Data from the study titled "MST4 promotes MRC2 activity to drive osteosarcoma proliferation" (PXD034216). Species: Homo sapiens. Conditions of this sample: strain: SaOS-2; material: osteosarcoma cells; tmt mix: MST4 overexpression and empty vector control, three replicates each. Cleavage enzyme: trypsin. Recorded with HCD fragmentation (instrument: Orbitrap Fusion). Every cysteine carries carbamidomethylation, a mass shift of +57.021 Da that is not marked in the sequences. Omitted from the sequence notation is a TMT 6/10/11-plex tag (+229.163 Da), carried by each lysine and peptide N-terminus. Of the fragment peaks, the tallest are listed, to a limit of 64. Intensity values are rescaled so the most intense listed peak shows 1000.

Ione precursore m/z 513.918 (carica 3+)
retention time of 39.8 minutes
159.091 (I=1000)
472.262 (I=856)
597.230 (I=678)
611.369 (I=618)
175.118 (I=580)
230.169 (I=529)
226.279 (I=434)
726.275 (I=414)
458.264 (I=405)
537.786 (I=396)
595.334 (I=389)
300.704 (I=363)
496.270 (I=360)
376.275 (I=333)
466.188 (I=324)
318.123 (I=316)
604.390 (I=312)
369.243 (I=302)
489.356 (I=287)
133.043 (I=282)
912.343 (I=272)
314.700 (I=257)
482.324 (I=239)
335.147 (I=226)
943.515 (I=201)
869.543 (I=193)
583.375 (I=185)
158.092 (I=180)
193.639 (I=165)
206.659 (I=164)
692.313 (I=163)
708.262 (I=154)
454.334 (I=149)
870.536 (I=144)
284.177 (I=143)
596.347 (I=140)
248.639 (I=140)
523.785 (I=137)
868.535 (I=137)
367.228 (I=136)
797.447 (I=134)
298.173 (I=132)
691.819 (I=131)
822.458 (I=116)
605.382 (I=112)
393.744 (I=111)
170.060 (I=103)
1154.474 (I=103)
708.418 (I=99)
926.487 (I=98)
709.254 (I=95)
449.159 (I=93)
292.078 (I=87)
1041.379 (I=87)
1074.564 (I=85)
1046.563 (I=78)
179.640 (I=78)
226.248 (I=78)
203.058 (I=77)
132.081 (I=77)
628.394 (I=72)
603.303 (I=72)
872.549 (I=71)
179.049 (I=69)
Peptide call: RLEWEMMCR
How sure: 0.99
Modifications: only the fixed ones | Elemental formula: C62[13C]4H107N18[15N]O17S3 | Calculated monoisotopic mass: 1538.7359 Da | Explained intensity: 58% | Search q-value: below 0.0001 | Protein match: RRP15-like protein (RRP15, Q9Y3B9) | Protein's organism: Homo sapiens | Precursor neutral mass: 1538.732 Da | Residues the ladder does not order: none
Labelled peaks: 175.118 [y1] | 335.147 [y2] | 466.188 [y3] | 597.230 [y4] | 726.275 [y5] | 912.343 [y6] | 1041.379 [y7] | 1154.474 [y8] | 193.639 [b1++] | 628.394 [b3] | 314.700 [b3++] | 943.515 [b5] | 472.262 [b5++] | 1074.564 [b6] | 537.786 [b6++] | 603.303 [b7++] | 158.092 [y1-NH3] | 318.123 [y2-NH3] | 449.159 [y3-NH3] | 708.262 [y5-H2O] | 709.254 [y5-NH3] | 482.324 [b2-NH3] | 611.369 [b3-NH3] | 797.447 [b4-NH3] | 926.487 [b5-NH3] | 1046.563 [a6] | 292.078 [internal MC] | 133.043 [imm(C(cam))] | 159.091 [imm(W)] | 230.169 [intact tag]